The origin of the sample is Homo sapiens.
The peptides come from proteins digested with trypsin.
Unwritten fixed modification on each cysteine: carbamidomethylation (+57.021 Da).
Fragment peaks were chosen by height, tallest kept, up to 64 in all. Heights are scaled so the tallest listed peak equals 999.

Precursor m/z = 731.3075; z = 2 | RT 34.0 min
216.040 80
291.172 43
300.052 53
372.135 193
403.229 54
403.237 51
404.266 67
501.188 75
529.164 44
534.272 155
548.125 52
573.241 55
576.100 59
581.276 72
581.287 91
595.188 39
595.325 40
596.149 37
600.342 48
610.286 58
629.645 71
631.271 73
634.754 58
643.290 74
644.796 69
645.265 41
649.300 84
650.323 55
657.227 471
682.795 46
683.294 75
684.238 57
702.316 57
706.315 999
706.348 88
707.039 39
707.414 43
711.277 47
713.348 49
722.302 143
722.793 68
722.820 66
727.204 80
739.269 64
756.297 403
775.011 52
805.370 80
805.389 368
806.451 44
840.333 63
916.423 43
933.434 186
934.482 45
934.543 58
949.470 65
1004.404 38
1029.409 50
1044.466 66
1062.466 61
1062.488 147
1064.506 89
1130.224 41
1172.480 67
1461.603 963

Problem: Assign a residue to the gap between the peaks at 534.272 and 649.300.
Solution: The distance between the peaks is 115.028, which fits the residue mass of aspartate (D), 115.027.

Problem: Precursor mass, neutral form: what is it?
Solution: The expression (m/z − 1.00728) × 2 evaluates to 1460.600 Da.

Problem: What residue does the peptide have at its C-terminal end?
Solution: R (arginine).

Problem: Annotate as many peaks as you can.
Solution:
- y3+, 403.229
- y4+, 534.272
- y5+, 649.300
- y6+, 706.315
- y7+, 805.389
- y8+, 933.434
- y9+, 1062.488
- y10++, 581.287
- b4+, 529.164
- b5+, 657.227
- b6+, 756.297
- b10+, 1172.480
- y8-NH3+, 916.423
- y9-H2O+, 1044.466
- b6-NH3+, 739.269
- a1+, 216.040
- a3+, 372.135
- precursor-H2O++, 722.302
- precursor-NH3++, 722.793
- precursor+, 1461.603

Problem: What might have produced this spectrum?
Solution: Y[Phospho]GVEQVGDMIDR
P(correct): 99%

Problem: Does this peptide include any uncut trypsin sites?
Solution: No, none.

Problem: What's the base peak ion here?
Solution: The ion observed at m/z 706.315 is y6+. It represents the last 6 residues (GDMIDR), charge 1+.

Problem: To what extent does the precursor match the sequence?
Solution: Compared with the calculated m/z (731.3076), the error amounts to -0.2 ppm.

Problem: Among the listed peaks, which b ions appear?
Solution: b4, b5, b6 and b10.